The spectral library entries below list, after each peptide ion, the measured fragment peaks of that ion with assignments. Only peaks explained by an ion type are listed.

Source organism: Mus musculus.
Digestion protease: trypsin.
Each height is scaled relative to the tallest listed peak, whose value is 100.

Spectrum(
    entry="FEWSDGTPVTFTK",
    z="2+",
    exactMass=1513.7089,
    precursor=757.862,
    peaks={
    120.081: (100.0, "Imm-F"),
    159.091: (87.5, "Imm-W"),
    249.123: (44.9, "a2"),
    129.102: (43.7, "y1-H2O"),
    692.399: (34.6, "y6"),
    277.118: (31.1, "b2"),
    1052.529: (28.6, "y10"),
    147.113: (22.3, "y1"),
    496.278: (17.7, "y4"),
    201.123: (17.1, "int(VT)"),
    965.495: (16.1, "y9"),
    102.055: (14.2, "Imm-E"),
    130.086: (13.1, "y1-NH3"),
    850.461: (12.3, "y8"),
    169.133: (11.7, "int(PV-CO)"),
    1238.599: (9.3, "y11"),
    197.128: (9.2, "int(PV)"),
    399.224: (9.2, "int(TPVT)"),
    248.160: (8.5, "y2"),
    298.176: (8.2, "int(TPV)"),
    395.227: (7.8, "y3"),
    173.128: (6.9, "int(VT-CO)")
}
)
Confidence: 0.99

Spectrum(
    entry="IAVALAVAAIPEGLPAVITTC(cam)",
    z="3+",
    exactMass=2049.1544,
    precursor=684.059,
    peaks={
    179.048: (100.0, "y1"),
    743.378: (95.7, "y7-H2O"),
    280.096: (63.5, "y2"),
    355.234: (40.5, "b4"),
    268.165: (39.7, "int(GLP)"),
    539.357: (36.7, "b6"),
    709.460: (33.4, "b8"),
    397.207: (28.3, "int(IPEG)"),
    780.498: (28.0, "b9"),
    284.124: (26.7, "int(PEG)"),
    381.249: (25.6, "int(LPAV)"),
    185.128: (20.9, "b2"),
    646.325: (19.6, "y6-H2O"),
    638.426: (19.6, "b7"),
    381.143: (19.5, "y3"),
    284.196: (17.2, "b3"),
    761.386: (15.1, "y7"),
    133.043: (13.9, "Imm-C(cam)"),
    157.134: (10.9, "a2"),
    242.150: (10.9, "int(AVA)"),
    856.464: (9.8, "y8-H2O"),
    313.186: (9.0, "int(AVAA)")
}
)
Confidence: 0.98